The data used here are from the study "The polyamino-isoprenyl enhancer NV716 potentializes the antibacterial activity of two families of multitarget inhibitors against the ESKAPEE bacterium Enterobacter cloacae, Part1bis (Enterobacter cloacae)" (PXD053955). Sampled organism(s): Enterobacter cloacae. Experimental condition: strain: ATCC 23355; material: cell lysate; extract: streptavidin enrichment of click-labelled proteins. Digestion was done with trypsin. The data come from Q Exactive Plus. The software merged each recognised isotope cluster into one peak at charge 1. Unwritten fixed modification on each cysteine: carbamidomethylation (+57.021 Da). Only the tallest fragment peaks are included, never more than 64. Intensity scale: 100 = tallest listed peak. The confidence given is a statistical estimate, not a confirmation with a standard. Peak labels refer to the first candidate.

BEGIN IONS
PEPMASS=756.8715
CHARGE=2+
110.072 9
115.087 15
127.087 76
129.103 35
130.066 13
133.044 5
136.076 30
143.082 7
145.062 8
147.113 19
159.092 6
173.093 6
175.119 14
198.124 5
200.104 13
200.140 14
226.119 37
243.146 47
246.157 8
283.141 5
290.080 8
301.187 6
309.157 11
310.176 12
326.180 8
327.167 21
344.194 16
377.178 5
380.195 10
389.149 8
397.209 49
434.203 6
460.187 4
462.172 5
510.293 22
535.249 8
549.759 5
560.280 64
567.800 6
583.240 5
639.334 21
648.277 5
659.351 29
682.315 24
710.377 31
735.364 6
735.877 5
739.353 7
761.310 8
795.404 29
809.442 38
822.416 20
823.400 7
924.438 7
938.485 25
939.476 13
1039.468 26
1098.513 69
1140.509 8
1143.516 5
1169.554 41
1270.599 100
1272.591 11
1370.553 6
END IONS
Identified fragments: 147.113 y(1), 310.176 y(2), 397.209 y(3), 510.293 y(4), 639.334 y(5), 710.377 y(6), 809.442 y(7), 938.485 y(8), 1098.513 y(9), 549.759 y(9)++, 1169.554 y(10), 1270.599 y(11), 243.146 b(2), 344.194 b(3), 129.103 y(1)-H2O, 226.119 b(2)-NH3, 326.180 b(3)-H2O, 327.167 b(3)-NH3, 173.093 internal TA, 290.080 internal CE, 389.149 internal CEV, 460.187 internal ACEV, 133.044 imm. C(cam), 136.076 imm. Y
Putative IDs:
1) AK[+43.0058]TACEVAEISYK (good, 90%)
Theoretical neutral mass: 1511.7290 Da
Error: -0.4 ppm
Matched intensity: 55%
Backbone bonds with an ion: 11 of 12
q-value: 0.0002
Protein: Catabolite activator protein (crp, A0A094XFJ0)
Precursor neutral mass: 1511.728 Da